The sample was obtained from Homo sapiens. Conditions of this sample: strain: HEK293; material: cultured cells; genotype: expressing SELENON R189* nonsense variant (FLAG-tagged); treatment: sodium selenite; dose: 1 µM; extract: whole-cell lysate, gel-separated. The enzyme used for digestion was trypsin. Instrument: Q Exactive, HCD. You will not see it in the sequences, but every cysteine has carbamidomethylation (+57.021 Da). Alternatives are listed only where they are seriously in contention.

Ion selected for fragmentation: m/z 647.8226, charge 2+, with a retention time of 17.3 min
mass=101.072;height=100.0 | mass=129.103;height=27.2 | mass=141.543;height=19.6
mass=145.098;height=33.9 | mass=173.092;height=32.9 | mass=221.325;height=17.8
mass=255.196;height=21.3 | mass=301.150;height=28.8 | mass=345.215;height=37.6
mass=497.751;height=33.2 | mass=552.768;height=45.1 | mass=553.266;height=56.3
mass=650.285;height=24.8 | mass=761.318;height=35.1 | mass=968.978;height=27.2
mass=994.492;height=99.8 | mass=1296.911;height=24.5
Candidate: TAQPDHTQAPTK
Confidence: fairly confident, 90%
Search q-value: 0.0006
Protein: Methyl-CpG-binding domain protein 1 (MBD1, Q9UIS9)
Residues: 429-440
Order taken from the database: T1-A2, P4-H6, T7-A9, P10-K12
Peak labels: 101.072 [imm(Q)]; 129.103 [y1-H2O+]; 145.098 [a2+]; 173.092 [b2+]; 301.150 [b3+]; 345.215 [y3+]; 497.751 [y9++]; 552.768 [y10-H2O++]; 553.266 [y10-NH3++]; 650.285 [b6+]; 994.492 [y9+]